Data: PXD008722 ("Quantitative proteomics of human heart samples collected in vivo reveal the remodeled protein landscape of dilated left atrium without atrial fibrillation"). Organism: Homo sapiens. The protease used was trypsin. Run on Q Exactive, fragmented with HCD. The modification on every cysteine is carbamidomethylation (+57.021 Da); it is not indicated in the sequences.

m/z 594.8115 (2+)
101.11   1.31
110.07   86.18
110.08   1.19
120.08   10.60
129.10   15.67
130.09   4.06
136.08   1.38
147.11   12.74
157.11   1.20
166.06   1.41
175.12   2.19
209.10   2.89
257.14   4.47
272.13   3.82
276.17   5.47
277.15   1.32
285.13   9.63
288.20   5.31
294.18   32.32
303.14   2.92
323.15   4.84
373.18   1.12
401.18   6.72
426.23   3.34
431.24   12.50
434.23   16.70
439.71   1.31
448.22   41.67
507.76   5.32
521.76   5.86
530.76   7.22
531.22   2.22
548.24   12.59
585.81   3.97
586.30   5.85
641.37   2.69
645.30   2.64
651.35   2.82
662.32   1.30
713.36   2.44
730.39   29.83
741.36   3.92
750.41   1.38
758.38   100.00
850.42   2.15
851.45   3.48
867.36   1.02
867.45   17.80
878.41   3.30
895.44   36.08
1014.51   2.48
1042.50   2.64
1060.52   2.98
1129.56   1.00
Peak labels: 147.11 y1; 294.18 y2; 431.24 y3; 641.37 y5; 272.13 b2; 401.18 b3; 548.24 b4; 645.30 b5; 323.15 b5^2; 758.38 b6; 895.44 b7; 448.22 b7^2; 1042.50 b8; 521.76 b8^2; 129.10 y1-H2O; 130.09 y1-NH3; 276.17 y2-H2O; 277.15 y2-NH3; 1014.51 y8-H2O; 507.76 y8-H2O^2; 531.22 b4-NH3; 741.36 b6-NH3; 878.41 b7-NH3; 439.71 b7-NH3^2; 373.18 a3; 730.39 a6; 867.45 a7; 585.81 precursor-H2O^2; 586.30 precursor-NH3^2; 257.14 internal-HF-CO; 285.13 internal-HF; 101.11 imm K; 110.07 imm H; 120.08 imm F
Suggested sequence: RDEFPLHFK [99%]
Modifications: none; Calculated monoisotopic mass: 1187.6087 Da; Mass error: -0.2 ppm; Bond coverage: 7 of 8; Measured neutral mass: 1187.608 Da; Order not fixed by the main ion series: R1-D2